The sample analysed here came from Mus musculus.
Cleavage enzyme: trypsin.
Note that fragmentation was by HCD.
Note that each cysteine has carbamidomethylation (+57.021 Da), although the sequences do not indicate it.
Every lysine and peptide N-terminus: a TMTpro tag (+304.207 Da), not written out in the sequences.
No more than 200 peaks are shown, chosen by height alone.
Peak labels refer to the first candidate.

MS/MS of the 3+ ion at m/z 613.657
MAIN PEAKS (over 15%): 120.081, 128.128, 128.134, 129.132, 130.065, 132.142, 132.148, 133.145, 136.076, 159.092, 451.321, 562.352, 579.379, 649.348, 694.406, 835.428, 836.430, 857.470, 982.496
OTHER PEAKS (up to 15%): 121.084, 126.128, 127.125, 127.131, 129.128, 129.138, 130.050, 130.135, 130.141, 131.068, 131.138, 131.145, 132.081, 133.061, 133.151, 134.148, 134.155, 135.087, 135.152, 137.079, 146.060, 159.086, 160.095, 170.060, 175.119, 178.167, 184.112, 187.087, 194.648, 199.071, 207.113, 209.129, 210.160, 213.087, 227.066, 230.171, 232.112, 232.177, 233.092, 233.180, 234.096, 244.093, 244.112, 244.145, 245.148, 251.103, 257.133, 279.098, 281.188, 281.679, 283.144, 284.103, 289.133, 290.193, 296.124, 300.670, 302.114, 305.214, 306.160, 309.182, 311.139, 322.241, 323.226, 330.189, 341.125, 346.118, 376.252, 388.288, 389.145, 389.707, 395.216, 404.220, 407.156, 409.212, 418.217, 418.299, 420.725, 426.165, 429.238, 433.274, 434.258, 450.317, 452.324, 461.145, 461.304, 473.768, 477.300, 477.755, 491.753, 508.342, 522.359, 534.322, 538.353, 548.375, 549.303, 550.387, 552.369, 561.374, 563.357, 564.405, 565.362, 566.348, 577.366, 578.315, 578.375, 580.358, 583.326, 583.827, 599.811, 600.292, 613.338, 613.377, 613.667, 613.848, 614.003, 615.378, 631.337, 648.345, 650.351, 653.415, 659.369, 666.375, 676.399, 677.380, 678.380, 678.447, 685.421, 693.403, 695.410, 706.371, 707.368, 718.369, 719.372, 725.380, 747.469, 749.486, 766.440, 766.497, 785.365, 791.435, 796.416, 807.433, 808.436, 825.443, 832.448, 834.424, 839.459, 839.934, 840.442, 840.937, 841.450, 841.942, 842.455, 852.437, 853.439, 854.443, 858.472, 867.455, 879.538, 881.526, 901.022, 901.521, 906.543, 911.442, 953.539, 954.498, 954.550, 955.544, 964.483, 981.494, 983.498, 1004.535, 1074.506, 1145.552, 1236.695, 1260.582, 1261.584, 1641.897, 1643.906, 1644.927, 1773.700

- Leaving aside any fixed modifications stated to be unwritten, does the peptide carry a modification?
  No reportable modification.

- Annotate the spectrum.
  y1 +K (451.321), y2 +Q (579.379), y2++ (290.193), y3 +D (694.406), y4 +Y (857.470), y4++ (429.238), y5 +F (1004.535), b1 +A (376.252), b2 +T (477.300), b3 +G (534.322), b4 +D (649.348), b5 +W (835.428), b6 +F (982.496), b7 +Y (1145.552), b8 +D (1260.582), y2-NH3 (562.352), y2-NH3++ (281.679), y3-H2O (676.399), y3-NH3 (677.380), y4-H2O (839.459), y4-NH3 (840.442), y4-NH3++ (420.725), b4-H2O (631.337), b6-H2O (964.483), a5 (807.433), a6 (954.498), int(DQ) (244.093), int(YD-CO) (251.103), int(YD) (279.098), int(FY-CO) (283.144), int(DW) (302.114), int(FY) (311.139), int(YDQ) (407.156), int(FYD) (426.165), immonium F (120.081), immonium Y (136.076), immonium W (159.092), intact tag (305.214), reporter ion (126.128), reporter ion (127.125), reporter ion (127.131), reporter ion (128.128), reporter ion (128.134), reporter ion (129.128), reporter ion (129.132), reporter ion (129.138), reporter ion (130.135), reporter ion (130.141), reporter ion (131.138), reporter ion (131.145), reporter ion (132.142), reporter ion (132.148), reporter ion (133.145), reporter ion (133.151), reporter ion (134.148), reporter ion (134.155), reporter ion (135.152), immonium F M+1 (121.084), immonium Y M+1 (137.079), immonium W M+1 (160.095), y1 M+1 (452.324), y2-NH3 M+1 (563.357), b4 M+1 (650.351), y3-NH3 M+1 (678.380), y3 M+1 (695.410), a5 M+1 (808.436), b5 M+1 (836.430), y4-NH3 M+1 (841.450), y4-NH3 M+2 (842.455), y4 M+1 (858.472), b6 M+1 (983.498), b8 M+1 (1261.584)

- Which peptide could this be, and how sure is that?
  ATGDWFYDQK, probability 0.99

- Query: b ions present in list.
  b1, b2, b3, b4, b5, b6, b7 and b8.

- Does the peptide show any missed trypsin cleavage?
  None were missed.

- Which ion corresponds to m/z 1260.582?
  Assignment for m/z 1260.582: b8, i.e. the first 8 residues (ATGDWFYD), charge 1+.

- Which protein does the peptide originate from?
  Synaptotagmin-like protein 4 (Sytl4, Q9R0Q1), residues 114 to 123.